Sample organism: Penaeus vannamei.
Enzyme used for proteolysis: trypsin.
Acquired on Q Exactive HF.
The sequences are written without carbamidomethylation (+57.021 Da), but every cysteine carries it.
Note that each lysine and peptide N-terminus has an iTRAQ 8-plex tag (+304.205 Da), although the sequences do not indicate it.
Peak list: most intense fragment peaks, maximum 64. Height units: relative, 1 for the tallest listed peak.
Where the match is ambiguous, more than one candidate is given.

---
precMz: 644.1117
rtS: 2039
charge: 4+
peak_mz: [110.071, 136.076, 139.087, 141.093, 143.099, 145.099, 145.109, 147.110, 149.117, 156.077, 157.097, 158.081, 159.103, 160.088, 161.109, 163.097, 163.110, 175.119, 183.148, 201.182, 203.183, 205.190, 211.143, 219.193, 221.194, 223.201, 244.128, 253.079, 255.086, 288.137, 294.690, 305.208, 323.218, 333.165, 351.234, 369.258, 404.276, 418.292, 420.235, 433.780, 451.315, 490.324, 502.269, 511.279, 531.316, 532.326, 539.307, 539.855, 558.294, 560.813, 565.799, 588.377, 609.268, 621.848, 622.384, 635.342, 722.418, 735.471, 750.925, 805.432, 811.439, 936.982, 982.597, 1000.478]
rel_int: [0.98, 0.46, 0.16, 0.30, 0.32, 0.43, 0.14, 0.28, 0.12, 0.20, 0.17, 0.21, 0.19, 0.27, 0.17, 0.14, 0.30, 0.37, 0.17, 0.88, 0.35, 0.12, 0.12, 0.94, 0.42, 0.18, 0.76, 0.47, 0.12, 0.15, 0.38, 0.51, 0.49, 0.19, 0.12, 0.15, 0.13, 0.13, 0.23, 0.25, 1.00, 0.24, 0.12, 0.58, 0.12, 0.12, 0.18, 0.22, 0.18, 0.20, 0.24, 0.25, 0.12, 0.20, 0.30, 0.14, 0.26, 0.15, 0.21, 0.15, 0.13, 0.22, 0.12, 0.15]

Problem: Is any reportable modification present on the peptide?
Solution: Affirmative: deamidation on N11.

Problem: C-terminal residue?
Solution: Residue: lysine (K).

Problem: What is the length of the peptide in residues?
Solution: The peptide is 14 residues long.

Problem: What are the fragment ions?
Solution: 451.315 y1 | 588.377 y2 | 294.690 y2^2 | 351.234 y3^2 | 565.799 y7^2 | 369.258 b1^2 | 433.780 b2^2 | 490.324 b3^2 | 539.855 b4^2 | 722.418 b7^2 | 750.925 b8^2 | 936.982 b11^2 | 110.071 imm H | 136.076 imm Y

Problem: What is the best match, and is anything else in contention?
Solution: KELVSYDGPCN(deam)LHK (fairly confident) / KELVSYDGPCNLHK selected as M+1 (doubtful)

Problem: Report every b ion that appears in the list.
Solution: b1, b2, b3, b4, b7, b8 and b11.